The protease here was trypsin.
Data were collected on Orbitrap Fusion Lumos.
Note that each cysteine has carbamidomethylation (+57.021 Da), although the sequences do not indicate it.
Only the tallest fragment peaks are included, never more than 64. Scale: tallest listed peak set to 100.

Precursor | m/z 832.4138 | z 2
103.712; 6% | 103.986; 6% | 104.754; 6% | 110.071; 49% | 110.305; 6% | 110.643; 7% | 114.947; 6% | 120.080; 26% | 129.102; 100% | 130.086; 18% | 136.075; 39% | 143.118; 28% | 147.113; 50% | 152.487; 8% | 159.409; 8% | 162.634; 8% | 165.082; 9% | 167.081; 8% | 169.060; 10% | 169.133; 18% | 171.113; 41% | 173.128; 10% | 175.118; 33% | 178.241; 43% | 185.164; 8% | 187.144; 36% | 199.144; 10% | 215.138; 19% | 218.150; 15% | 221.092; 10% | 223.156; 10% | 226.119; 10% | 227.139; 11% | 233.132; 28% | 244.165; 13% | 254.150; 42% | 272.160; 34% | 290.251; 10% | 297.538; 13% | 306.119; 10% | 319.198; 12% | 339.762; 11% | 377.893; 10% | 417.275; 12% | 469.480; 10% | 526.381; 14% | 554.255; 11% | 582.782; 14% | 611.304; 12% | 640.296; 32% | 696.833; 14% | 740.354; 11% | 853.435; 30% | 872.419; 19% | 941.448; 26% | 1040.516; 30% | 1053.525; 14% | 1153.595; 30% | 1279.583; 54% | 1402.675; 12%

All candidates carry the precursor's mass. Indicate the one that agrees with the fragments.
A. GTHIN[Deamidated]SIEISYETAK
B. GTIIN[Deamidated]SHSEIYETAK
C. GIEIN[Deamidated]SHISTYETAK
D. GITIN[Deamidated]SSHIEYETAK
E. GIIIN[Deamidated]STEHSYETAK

The answer is GITIN[Deamidated]SSHIEYETAK, option D.

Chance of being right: 98%
Fragment assignments:
- y1-18, 129.10
- y11, 1279.58
- y1, 147.11
- imm(H), 110.07
- b3-18, 254.15
- b2, 171.11
- imm(Y), 136.08
- int(IT-28), 187.14
- b3, 272.16
- y11^2, 640.30
- y7, 853.44
- a2, 143.12
- int(IT), 215.14
- y1-17, 130.09
- y2, 218.15
- y10^2, 582.78
- b10, 1053.53
- y12^2, 696.83
- a3, 244.17
- y5, 611.30
- y3, 319.20
- y6, 740.35